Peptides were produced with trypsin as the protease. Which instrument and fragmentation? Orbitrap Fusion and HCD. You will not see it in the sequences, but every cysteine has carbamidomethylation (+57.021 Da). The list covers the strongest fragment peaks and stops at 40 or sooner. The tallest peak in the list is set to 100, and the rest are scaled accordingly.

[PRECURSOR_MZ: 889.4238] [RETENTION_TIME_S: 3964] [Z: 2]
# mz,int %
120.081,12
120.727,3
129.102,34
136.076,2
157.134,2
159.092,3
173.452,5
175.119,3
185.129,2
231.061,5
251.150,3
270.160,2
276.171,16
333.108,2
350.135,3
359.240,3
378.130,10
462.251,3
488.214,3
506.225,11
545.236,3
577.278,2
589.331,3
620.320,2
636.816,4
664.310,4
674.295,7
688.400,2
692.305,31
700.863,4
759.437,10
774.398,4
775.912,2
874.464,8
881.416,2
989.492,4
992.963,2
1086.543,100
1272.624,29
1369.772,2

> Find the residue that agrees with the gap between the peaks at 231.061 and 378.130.
The interval measures 147.069 and matches phenylalanine (F), residue mass 147.068.

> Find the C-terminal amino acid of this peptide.
R, arginine.

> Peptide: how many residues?
The peptide has 15 residues.

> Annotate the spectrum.
120.081: imm(F); 157.134: int IA-CO; 159.092: imm(W); 175.119: y1; 185.129: int IA; 231.061: b2; 276.171: int FK; 350.135: a3; 359.240: y3; 378.130: b3; 462.251: int FKW; 488.214: b4-H2O; 506.225: b4; 577.278: int DFKW; 589.331: y5; 636.816: y11^2; 664.310: a5; 674.295: b5-H2O; 688.400: y6; 692.305: b5; 700.863: y12^2; 759.437: y7; 774.398: y13^2; 874.464: y8; 989.492: y9; 1086.543: y10; 1272.624: y11

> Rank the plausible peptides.
N[Deamidated]DFKWPDDAVTEIAR (prob. 98%)